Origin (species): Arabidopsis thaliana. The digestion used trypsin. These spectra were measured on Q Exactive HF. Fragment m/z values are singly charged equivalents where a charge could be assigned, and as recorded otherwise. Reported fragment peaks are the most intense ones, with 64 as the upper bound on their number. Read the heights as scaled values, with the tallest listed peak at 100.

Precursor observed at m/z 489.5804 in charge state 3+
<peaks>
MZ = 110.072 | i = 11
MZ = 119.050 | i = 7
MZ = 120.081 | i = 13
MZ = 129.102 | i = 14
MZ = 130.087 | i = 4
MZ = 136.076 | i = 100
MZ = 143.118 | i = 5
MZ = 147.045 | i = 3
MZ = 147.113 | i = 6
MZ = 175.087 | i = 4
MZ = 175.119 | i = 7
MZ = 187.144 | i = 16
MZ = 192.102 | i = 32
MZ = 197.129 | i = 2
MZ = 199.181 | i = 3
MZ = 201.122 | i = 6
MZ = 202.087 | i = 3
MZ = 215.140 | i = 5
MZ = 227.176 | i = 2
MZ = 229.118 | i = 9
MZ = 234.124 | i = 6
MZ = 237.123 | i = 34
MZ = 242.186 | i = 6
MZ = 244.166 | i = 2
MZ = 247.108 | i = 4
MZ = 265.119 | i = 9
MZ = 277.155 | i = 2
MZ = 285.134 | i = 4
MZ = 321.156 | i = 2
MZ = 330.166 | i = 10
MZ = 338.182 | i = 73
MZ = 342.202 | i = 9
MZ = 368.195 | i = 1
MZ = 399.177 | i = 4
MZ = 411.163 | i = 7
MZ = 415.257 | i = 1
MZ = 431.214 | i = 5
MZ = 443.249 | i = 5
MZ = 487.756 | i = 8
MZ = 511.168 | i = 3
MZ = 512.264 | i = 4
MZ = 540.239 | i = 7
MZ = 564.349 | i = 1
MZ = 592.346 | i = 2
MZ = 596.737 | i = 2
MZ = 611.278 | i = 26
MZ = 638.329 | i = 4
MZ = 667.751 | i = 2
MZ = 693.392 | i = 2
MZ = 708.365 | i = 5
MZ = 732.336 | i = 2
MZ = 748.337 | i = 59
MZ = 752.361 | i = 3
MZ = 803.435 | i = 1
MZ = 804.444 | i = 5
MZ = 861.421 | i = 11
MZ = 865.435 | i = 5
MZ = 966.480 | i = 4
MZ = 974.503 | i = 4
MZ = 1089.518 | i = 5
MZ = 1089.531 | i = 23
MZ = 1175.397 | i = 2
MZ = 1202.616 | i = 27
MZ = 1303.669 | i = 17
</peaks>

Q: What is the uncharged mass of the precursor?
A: The expression (m/z − 1.00728) × 3 evaluates to 1465.719 Da.

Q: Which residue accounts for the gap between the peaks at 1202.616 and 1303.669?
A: The two peaks differ by 101.053; this matches threonine (T), residue mass 101.048.

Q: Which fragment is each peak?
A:
y1 +R 175.119
y2 +Y 338.182
y4 +SD 540.239
y5 +A 611.278
y6 +H 748.337
y7 +L 861.421
y7²⁺ 431.214
y8 +L 974.503
y8²⁺ 487.756
y9 +D 1089.531
y10 +I 1202.616
y11 +T 1303.669
b2 +YT 265.119
y2-NH3 321.156
b2-H2O 247.108
a2 237.123
internal-TI-CO 187.144
internal-TI-H2O 197.129
internal-LL-CO 199.181
internal-ID-CO 201.122
internal-TI 215.140
internal-LL 227.176
internal-ID 229.118
internal-TID 330.166
internal-IDL 342.202
internal-HASD 411.163
internal-TIDL 443.249
immonium H 110.072
immonium Y 136.076

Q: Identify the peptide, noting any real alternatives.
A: YTIDLLHASDYR (prob. 99%)

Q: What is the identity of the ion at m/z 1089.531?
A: m/z 1089.531 corresponds to y9, i.e. the last 9 residues (DLLHASDYR), charge 1+.

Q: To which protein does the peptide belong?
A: Acetyl-CoA carboxylase 1 (ACC1, Q38970), residues 518 to 529; the same sequence is also encoded elsewhere (other genes: 8).